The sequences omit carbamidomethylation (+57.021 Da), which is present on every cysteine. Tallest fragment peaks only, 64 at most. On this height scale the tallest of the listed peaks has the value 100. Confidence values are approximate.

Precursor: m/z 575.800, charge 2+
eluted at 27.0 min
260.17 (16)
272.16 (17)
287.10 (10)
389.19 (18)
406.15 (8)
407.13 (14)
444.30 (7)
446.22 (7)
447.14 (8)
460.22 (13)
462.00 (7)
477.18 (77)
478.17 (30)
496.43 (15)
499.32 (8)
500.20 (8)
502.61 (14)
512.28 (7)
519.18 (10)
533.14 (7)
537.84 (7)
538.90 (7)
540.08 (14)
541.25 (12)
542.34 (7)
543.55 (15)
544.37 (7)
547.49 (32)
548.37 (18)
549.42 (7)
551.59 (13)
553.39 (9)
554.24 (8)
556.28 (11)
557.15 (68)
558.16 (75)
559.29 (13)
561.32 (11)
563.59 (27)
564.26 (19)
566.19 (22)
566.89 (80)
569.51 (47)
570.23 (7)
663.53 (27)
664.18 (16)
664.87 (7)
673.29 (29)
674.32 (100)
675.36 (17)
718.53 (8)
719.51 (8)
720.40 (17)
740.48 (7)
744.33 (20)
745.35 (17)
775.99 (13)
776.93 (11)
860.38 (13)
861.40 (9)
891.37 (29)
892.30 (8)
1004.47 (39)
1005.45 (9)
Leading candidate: KNYAPVAM[+15.9949]LQ
Match confidence: secure
Mods: oxidation on M8
Formula: C51H83N13O15S
Explained intensity: 40%
Bond coverage: 6 of 9
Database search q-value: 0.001
Observed mass: 1149.585 Da
Specificity: one end was not made by the enzyme
Order taken from the database: K1-Y3, P5-V6
Peak assignments: 674.32: y6; 566.89: parent-H2O++; 477.18: b4; 1004.47: b9; 673.29: b6; 891.37: b8; 744.33: b7; 389.19: b3-NH3 or y3-H2O; 675.36: y6 isotope; 745.35: y7; 260.17: y2; 407.13: y3; 460.22: b4-NH3 or y4-H2O; 556.28: b5-H2O; 892.30: b8 isotope; 406.15: b3

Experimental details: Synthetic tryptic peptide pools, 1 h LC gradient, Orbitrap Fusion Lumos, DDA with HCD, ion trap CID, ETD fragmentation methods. Experimental condition: run type: standard; material: synthetic tryptic peptide pool. Tandem mass spectra were obtained by CID. Fragment m/z values are accurate only to about 0.5. Source: synthetic peptides.